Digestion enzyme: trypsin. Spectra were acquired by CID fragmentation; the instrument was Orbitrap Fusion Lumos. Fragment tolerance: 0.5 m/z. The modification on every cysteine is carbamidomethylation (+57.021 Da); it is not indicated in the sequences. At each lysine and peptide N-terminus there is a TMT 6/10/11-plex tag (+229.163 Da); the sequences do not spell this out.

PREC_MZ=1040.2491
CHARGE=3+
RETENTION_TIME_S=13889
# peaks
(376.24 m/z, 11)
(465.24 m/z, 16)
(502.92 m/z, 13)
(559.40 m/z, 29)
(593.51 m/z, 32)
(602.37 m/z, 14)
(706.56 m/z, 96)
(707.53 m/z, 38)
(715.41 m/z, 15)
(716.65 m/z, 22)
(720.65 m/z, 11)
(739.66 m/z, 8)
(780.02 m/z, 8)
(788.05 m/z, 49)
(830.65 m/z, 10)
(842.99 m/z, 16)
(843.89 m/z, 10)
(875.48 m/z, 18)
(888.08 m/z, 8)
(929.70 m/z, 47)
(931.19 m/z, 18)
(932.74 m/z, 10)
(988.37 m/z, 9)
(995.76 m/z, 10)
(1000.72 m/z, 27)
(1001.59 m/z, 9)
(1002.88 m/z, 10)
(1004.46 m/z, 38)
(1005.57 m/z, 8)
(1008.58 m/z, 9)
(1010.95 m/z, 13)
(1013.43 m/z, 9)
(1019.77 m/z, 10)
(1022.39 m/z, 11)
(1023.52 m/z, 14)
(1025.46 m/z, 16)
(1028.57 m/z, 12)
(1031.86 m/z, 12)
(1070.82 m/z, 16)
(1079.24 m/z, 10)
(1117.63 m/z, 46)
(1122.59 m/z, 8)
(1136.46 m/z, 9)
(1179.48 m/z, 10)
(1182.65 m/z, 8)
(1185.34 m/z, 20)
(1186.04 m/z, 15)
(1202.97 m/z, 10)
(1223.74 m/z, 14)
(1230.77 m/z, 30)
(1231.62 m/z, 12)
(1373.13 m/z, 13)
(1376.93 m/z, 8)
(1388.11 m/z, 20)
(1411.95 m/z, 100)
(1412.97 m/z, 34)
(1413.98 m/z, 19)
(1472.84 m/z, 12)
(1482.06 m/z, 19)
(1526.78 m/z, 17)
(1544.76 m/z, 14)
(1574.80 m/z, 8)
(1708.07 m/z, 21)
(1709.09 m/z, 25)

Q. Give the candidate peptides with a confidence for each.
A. DGTVLCELINSLYPEGQAPVKK 99%

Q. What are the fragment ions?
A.
376.24	y1+
929.70	y4+
1000.72	y5+
593.51	y7++
1411.95	y9+
706.56	y9++
1574.80	y10+
788.05	y10++
888.08	y12++
1122.59	y16++
1202.97	y17++
1388.11	y21++
602.37	b4+
715.41	b5+
875.48	b6+
1004.46	b7+
502.92	b7++
1117.63	b8+
1230.77	b9+
716.65	b11++
1544.76	b12+
1708.07	b13+
1005.57	b7+ isotope
1231.62	b9+ isotope
1412.97	y9+ isotope
1709.09	b13+ isotope

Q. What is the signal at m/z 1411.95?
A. The peak at m/z 1411.95 is y9+: the last 9 residues (PEGQAPVKK), charge 1+.